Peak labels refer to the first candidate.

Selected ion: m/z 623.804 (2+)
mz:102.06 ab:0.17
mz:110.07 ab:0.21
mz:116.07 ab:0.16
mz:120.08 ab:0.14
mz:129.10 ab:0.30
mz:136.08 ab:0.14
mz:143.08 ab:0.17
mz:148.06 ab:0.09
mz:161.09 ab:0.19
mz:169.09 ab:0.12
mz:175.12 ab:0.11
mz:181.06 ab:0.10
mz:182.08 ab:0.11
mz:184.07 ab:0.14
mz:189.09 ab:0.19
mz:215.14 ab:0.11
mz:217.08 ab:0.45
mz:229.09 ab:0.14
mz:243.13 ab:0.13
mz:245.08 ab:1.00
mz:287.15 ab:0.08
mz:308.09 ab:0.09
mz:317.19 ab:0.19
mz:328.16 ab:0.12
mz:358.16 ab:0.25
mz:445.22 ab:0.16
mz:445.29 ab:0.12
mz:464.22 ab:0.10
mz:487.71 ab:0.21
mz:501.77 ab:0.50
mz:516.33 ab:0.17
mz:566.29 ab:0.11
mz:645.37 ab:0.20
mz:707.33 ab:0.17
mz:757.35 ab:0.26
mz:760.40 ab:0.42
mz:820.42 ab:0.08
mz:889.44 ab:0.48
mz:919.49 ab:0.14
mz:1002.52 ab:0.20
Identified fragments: 175.12 [y1+] | 317.19 [y3+] | 445.29 [y4+] | 516.33 [y5+] | 645.37 [y6+] | 760.40 [y7+] | 889.44 [y8+] | 445.22 [y8++] | 1002.52 [y9+] | 501.77 [y9++] | 566.29 [y10++] | 245.08 [b2+] | 358.16 [b3+] | 217.08 [a2+] | 143.08 [internal AA] | 215.14 [internal EL-CO] | 243.13 [internal EL] | 102.06 [Imm-E]
Best match: DELEDEAKAAR
Probability correct: 99%
Mods: none | Formula: C50H83N15O22 | Calculated monoisotopic mass: 1245.5837 Da | Matched intensity: 60% | Bond coverage: 9 of 10 | Taxon: Mus musculus

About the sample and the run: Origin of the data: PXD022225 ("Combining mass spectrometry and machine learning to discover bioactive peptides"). The material is from Mus musculus. Conditions of this sample: material: brain; strain: C57BL/KS; genotype: Lepr db/+; health: lean control; time: age 15 weeks. No protease was added before measurement. MS2 fragmentation method: HCD.